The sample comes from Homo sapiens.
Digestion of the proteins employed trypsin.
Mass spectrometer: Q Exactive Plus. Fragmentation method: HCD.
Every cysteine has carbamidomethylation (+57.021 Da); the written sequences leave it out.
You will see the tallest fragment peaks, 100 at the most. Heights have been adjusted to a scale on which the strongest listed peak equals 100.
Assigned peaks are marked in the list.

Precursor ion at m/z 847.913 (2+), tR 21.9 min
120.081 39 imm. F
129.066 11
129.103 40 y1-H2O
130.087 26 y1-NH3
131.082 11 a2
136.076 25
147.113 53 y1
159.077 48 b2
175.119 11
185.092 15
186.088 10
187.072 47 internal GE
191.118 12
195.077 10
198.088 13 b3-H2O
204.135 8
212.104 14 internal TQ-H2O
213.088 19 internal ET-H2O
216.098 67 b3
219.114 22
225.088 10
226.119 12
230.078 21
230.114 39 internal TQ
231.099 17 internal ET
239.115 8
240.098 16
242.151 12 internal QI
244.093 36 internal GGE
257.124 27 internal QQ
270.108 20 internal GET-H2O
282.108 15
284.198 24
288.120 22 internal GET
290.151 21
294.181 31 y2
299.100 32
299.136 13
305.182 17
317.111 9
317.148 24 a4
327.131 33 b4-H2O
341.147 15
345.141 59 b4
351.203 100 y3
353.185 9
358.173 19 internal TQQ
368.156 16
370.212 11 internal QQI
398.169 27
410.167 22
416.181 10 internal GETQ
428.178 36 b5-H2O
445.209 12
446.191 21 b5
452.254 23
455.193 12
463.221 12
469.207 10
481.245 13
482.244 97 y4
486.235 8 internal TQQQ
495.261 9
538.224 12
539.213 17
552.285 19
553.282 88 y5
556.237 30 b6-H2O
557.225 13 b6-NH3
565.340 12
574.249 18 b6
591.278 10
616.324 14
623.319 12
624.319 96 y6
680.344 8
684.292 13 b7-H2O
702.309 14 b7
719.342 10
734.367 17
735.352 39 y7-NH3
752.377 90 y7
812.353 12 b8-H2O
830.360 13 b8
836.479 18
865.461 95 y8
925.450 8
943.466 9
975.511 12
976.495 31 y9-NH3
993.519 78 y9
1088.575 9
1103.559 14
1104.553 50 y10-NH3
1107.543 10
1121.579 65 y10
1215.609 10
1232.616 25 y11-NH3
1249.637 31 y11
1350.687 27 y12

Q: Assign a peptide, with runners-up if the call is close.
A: TGGETQQQIQAAMGFK
Confidence: 0.99

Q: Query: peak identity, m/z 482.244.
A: m/z 482.244 is assigned as y4, that is, the last 4 residues (MGFK), charge 1+.

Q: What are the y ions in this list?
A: y1, y2, y3, y4, y5, y6, y7, y8, y9, y10, y11 and y12.

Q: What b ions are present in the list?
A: b2, b3, b4, b5, b6, b7 and b8.

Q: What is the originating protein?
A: Plasminogen activator inhibitor 1 (SERPINE1, P05121), residues 73 to 88.